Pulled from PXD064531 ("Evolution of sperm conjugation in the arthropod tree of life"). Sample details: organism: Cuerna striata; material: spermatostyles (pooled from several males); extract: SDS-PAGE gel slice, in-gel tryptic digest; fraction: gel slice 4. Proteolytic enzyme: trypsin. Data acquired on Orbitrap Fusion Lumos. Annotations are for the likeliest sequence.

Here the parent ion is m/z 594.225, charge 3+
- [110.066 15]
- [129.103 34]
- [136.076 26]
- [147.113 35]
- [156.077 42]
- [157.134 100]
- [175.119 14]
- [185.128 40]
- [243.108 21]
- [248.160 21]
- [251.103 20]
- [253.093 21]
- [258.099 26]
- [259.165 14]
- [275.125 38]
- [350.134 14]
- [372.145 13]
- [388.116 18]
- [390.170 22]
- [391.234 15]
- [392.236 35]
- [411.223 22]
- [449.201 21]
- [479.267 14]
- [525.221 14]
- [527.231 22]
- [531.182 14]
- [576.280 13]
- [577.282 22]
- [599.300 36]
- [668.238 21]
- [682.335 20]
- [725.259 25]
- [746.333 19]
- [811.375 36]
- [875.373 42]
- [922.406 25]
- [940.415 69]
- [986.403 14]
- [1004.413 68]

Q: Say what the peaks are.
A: 136.076: imm Y, 156.077: y1+, 243.108: y2+, 275.125: b2+, 372.145: b3-H2O+, 390.170: y3+, 527.231: y4+, 531.182: int. HDYD, 668.238: b5+, 725.259: b6+

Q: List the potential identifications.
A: HHDYDGPDDDSHFSH (99%)

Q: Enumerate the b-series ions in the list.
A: b2, b5 and b6.

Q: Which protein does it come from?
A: Uncharacterized protein (g.13992, A0A1B6GLF6, Cuerna arida), residues 89 to 103.

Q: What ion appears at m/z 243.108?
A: The peak at m/z 243.108 is assigned to y2+, which represents the last 2 residues (SH), charge 1+.

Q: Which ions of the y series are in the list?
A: y1, y2, y3 and y4.